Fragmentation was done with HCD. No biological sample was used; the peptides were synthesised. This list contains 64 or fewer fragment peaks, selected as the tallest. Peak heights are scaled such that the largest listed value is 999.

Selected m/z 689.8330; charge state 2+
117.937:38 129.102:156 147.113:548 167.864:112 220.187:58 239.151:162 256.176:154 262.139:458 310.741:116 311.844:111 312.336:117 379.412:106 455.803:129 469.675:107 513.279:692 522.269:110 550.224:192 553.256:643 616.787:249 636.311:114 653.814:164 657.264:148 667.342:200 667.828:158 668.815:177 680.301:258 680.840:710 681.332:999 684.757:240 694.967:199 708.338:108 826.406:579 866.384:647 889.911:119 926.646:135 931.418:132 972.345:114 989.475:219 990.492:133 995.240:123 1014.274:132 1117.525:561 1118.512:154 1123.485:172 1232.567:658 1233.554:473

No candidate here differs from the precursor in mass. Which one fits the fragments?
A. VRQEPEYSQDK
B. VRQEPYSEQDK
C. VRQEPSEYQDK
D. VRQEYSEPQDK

The answer is VRQEPSEYQDK, option C. Per candidate, the matched b and y ions number 10 for A, 10 for B, 12 for C and 10 for D.

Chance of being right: 0.99
Annotated peaks: y1-H2O 129.102 | y1 147.113 | b2-NH3 239.151 | b2 256.176 | y2 262.139 | b4 513.279 | y4 553.256 | b10++ 616.787 | precursor-H2O++ 680.840 | precursor-NH3++ 681.332 | b7 826.406 | y7 866.384 | b8 989.475 | b9 1117.525 | y9 1123.485 | b10 1232.567